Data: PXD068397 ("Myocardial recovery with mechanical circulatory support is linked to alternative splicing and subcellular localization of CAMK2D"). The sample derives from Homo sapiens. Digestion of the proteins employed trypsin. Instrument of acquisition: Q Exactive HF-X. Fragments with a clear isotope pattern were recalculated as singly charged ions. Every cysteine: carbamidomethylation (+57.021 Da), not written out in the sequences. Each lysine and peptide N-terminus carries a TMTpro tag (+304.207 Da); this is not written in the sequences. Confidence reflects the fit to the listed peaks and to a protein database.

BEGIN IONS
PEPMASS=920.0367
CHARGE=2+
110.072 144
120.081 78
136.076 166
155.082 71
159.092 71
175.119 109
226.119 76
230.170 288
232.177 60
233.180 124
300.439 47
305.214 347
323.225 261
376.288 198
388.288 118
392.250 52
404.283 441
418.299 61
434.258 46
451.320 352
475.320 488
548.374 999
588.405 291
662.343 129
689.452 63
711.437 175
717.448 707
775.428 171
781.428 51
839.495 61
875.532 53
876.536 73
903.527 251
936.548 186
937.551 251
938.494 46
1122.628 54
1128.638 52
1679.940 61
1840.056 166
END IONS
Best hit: VAIEWPGAYPK
Posterior probability: 99%
Molecular formula: C76[13C]14H137N15[15N]4O21 | Cleavages seen: 9 of 10 | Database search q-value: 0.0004 | Protein: Engulfment and cell motility protein 1 (ELMO1, Q92556) | Residues: 10-20 | Observed mass: 1838.059 Da
Fragment assignments: 451.32 -> y1, 548.37 -> y2, 711.44 -> y3, 839.50 -> y5, 936.55 -> y6, 1122.63 -> y7, 404.28 -> b1, 475.32 -> b2, 588.41 -> b3, 717.45 -> b4, 903.53 -> b5, 1128.64 -> b8, 376.29 -> a1, 689.45 -> a4, 875.53 -> a5, 155.08 -> PG internal, 226.12 -> PGA internal, 136.08 -> immonium Y, 159.09 -> immonium W, 305.21 -> tag ion